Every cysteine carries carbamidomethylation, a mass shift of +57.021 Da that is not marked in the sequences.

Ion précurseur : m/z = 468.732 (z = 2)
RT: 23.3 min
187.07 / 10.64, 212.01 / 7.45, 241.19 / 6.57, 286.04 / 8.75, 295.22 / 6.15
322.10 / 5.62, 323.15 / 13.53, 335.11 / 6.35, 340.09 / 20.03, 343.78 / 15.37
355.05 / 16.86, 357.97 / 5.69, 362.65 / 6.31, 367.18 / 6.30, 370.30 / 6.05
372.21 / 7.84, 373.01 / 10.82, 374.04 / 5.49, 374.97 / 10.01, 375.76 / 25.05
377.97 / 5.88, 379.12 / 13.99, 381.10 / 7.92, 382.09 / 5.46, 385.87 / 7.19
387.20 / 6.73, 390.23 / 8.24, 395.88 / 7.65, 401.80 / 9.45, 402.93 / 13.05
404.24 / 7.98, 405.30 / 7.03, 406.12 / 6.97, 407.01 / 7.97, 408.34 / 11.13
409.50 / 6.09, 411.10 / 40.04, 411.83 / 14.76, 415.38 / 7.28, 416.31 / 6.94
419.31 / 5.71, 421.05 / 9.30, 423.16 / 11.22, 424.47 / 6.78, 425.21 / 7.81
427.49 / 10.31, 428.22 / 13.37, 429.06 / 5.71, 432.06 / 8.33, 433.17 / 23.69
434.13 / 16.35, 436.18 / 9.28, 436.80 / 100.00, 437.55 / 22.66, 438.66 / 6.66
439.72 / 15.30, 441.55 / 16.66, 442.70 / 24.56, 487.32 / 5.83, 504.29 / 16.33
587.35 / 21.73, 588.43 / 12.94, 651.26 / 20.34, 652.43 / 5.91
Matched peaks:
y3 390.23
y4 504.29
y5 651.26
y6++ 375.76
y7++ 411.10
b2 187.07
b3 286.04
b4 433.17
y3-H2O 372.21
y4-NH3 487.32
y5 M+1 652.43
Sequence: DAVM(+15.99)NSRK
How sure: 0.99
Not ruled out: none in contention
PTMs: oxidation on M4; Elemental formula: C36H65N13O14S; Monoisotopic mass: 935.4495 Da; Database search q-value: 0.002; Protein: Elongation factor 2 (eft201, O14460); Residues: 286-293; Species: Schizosaccharomyces pombe; Precursor neutral mass: 935.449 Da; Order not fixed by the main ion series: S6-K8

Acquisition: Sample from Schizosaccharomyces pombe OY26. Experimental condition: strain: oy26; material: whole cell lysate; extract: in-gel digest with AspN. Peptides were generated by digestion with Asp-N. Recorded with CID fragmentation (instrument: LTQ Orbitrap Elite). Fragment m/z values are accurate only to about 0.5.